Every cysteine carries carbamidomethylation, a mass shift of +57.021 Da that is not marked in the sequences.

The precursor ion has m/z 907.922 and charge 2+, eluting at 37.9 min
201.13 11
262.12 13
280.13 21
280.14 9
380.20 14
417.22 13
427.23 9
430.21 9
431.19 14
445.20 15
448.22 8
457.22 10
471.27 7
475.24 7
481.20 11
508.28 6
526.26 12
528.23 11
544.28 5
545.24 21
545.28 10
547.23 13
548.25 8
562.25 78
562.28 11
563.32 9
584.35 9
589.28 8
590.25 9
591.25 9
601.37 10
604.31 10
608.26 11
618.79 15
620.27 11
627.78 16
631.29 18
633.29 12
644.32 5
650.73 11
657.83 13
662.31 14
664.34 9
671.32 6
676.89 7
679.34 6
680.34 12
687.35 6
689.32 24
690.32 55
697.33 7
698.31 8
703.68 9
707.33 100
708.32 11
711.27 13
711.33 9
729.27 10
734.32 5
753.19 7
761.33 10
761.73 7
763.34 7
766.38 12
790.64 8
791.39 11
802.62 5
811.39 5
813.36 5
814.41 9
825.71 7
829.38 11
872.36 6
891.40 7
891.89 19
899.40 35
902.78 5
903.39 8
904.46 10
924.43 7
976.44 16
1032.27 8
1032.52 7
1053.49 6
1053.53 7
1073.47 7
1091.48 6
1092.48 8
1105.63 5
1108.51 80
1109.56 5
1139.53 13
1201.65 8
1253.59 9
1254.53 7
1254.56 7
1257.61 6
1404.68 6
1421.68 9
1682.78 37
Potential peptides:
- VTGTNAYPTFSNPANFN, 99%
Chemical formula: C81H115N21O27; Theoretical neutral mass: 1813.8271 Da; Share of listed intensity explained: 43%; Bond coverage: 9 of 16; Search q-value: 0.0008; Protein: TonB-dependent receptor (CCNA_03248, A0A0H3CB68); Protein positions: 273-289; Specificity: one end was not made by the enzyme; Order not fixed by the main ion series: V1-T2, G3-A6, P8-F10, P13-A14
Peak identities: b7 at 707.33; y10 at 1108.51; y5 at 562.25; b7-NH3 at 690.32; b16 at 1682.78; p-NH3++ at 899.40; b7-H2O at 689.32; y5-NH3 at 545.24; y2 at 280.13; b11 at 1139.53; y2-H2O at 262.12; b6-H2O at 526.26; b2 at 201.13; int(PANF) at 430.21; b14 at 1421.68; b12 at 1253.59; y7 at 763.34; y11-NH3 at 1254.53; a7 at 679.34; y10-NH3 at 1091.48; b6 at 544.28

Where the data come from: The sample originates from Caulobacter vibrioides NA1000. Sample details: strain: NA1000; medium: PYE. Protease for the digest: trypsin. Spectra were acquired on timsTOF Pro.